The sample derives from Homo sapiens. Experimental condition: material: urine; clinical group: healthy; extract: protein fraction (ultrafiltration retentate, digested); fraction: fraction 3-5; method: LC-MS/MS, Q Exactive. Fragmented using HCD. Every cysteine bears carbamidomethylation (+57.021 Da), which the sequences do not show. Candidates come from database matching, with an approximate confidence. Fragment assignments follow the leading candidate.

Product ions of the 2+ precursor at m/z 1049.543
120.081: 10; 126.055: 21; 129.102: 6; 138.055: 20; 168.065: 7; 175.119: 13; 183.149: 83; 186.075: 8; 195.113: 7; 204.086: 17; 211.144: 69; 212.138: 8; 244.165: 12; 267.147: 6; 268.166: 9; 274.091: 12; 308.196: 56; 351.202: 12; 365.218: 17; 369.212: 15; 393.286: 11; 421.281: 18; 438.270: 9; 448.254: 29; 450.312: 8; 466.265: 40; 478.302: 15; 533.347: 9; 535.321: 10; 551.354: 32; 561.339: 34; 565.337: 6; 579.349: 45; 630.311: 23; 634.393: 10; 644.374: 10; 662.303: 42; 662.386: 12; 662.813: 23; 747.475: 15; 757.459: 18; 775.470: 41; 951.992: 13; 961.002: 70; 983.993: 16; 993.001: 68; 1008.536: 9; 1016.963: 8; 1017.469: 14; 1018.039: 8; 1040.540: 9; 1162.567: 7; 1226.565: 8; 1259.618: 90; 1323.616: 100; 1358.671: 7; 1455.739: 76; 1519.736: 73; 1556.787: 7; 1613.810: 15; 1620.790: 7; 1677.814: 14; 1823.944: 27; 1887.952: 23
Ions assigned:
175.12 → y1 +R
1226.57 → y10
1323.62 → y11 +P
1519.74 → y13 +PV
1620.79 → y14 +T
1677.81 → y15 +G
1887.95 → y17 +PL
993.00 → y18++ +P
211.14 → b2 +LP
308.20 → b3 +P
421.28 → b4 +L
478.30 → b5 +G
579.35 → b6 +T
775.47 → b8 +PV
1162.57 → y10-CH4SO
1259.62 → y11-CH4SO
1455.74 → y13-CH4SO
1556.79 → y14-CH4SO
1613.81 → y15-CH4SO
1823.94 → y17-CH4SO
961.00 → y18-CH4SO++
983.99 → y18-H2O++
561.34 → b6-H2O
757.46 → b8-H2O
183.15 → a2
393.29 → a4
551.35 → a6
747.48 → a8
1040.54 → precursor-H2O++
195.11 → internal PP
268.17 → internal PLG
365.22 → internal PPLG
369.21 → internal PLGT
466.27 → internal PPLGT
565.34 → internal PLGTPV
Peptide call: LPPLGTPVPPALYCQATM(ox)R
Posterior probability: 99%
Monoisotopic mass: 2097.0751 Da
Matched intensity: 75%
Protein's organism: Homo sapiens
Order not shown by the fragments: P7-V8, P10-M18